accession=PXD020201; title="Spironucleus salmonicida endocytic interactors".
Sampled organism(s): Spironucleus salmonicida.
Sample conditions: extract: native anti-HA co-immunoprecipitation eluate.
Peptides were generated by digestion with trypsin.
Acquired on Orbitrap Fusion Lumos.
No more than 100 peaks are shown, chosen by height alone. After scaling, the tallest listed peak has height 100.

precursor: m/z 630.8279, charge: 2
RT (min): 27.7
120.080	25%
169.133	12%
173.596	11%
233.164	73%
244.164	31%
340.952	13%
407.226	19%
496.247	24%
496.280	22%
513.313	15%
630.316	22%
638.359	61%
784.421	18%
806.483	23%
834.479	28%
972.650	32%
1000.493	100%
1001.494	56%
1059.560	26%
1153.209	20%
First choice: FITDTIYYPK (confidence 0.90)
Mods: none; Theoretical neutral mass: 1259.6438 Da; Precursor error: -2.0 ppm; Cleavages seen: 4 of 9; Measured neutral mass: 1259.641 Da; Residues the ladder does not order: F1-I2, T3-D4, T5-Y7, P9-K10
Labelled peaks:
- 120.080: imm. F
- 233.164: a2
- 244.164: y2
- 407.226: y3
- 784.421: y6
- 1000.493: y8
- 1001.494: y8 isotope
Another precursor seems to contribute: RGDLPVPVPANYTPIAGR, 3+, precursor 631.68. Ions: y5 513.313, b6 638.359, b8 834.479, y10 1059.560